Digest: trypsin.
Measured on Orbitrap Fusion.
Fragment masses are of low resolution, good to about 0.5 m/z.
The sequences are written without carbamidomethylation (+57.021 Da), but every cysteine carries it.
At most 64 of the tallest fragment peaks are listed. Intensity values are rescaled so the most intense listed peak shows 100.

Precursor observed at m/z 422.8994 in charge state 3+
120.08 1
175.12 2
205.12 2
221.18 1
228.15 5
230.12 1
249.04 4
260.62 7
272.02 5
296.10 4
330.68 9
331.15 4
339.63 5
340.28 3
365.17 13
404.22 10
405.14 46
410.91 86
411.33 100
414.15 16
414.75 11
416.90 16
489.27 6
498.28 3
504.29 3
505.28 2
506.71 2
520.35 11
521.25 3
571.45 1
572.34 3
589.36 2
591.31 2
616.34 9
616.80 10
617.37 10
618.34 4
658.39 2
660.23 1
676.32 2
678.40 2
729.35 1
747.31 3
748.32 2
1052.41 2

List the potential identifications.
QTVLFSATFPR
Confidence: firm, 99%

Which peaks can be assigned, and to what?
414.15 [a4] | 416.90 [prec-H2O(3+)] | 365.17 [b7-H2O(2+)] | 520.35 [y4] | 404.22 [y7-H2O(2+)] | 330.68 [y6-H2O(2+)] | 260.62 [y4(2+)] | 489.27 [b9-H2O(2+)] | 272.02 [y2] | 339.63 [y6(2+)] | 296.10 [y5(2+)] | 521.25 [y4 M+1] | 747.31 [b7] | 498.28 [b9(2+)] | 591.31 [y5] | 676.32 [b6] | 589.36 [b5] | 175.12 [y1] | 748.32 [b7 M+1]

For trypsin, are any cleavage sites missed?
Missed cleavages: none.

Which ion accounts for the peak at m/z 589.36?
m/z: 589.36 | Ion: b5 | Description: the first 5 residues (QTVLF), charge 1+

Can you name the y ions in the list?
y1, y2, y4, y5 and y6.